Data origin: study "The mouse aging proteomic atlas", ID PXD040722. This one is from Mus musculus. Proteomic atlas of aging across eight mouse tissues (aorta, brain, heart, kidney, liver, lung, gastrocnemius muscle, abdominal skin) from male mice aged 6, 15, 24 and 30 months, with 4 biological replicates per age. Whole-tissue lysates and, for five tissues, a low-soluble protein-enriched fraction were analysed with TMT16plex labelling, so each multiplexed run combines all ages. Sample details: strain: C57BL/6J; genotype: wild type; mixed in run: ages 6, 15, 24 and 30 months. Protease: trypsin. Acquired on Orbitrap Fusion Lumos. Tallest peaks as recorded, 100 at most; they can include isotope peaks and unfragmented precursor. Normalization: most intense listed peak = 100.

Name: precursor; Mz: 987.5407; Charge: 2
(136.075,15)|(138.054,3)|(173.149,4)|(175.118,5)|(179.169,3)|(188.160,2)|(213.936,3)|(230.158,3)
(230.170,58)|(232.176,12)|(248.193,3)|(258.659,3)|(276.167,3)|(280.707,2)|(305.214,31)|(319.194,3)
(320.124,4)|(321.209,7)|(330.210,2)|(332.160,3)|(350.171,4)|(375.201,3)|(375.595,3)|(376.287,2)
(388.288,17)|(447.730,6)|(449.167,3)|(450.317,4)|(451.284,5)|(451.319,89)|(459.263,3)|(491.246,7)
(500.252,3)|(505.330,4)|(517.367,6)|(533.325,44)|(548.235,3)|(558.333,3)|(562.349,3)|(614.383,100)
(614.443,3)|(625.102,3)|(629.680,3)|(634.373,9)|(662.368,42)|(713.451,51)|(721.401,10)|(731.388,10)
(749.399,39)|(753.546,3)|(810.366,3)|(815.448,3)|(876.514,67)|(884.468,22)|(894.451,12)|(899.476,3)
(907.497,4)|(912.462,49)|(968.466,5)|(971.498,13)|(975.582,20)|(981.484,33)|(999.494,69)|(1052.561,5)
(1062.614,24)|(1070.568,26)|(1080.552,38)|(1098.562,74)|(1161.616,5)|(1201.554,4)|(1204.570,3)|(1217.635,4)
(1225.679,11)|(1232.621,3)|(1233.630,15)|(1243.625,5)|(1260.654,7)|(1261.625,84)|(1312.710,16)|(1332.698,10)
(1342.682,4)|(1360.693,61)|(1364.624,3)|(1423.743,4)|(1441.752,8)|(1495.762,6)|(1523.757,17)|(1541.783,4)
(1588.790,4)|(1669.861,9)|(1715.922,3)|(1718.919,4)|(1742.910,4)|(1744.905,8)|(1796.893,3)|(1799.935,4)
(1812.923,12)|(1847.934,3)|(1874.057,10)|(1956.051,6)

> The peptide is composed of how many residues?
Length: 10 residues.

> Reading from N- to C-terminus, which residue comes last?
Lysine, written K.

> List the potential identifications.
* [TMTpro]-K[Succinyl]ESYSVYVYK[TMTpro] (prob. 90%)

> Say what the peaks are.
  136.075 Y immonium
  305.214 whole tag
  332.160 internal YSV-H2O
  350.171 internal YSV
  451.319 y1
  491.246 b5-H2O++
  500.252 b5++
  505.330 a1
  533.325 b1
  614.383 y2
  634.373 a2
  662.368 b2
  713.451 y3
  721.401 a3
  731.388 b3-H2O
  749.399 b3
  876.514 y4
  884.468 a4
  894.451 b4-H2O
  912.462 b4
  971.498 a5
  975.582 y5
  981.484 b5-H2O
  999.494 b5
  1062.614 y6
  1070.568 a6
  1080.552 b6-H2O
  1098.562 b6
  1225.679 y7
  1233.630 a7
  1243.625 b7-H2O
  1261.625 b7
  1312.710 y8
  1332.698 a8
  1342.682 b8-H2O
  1360.693 b8
  1423.743 y9-H2O
  1441.752 y9
  1495.762 a9
  1523.757 b9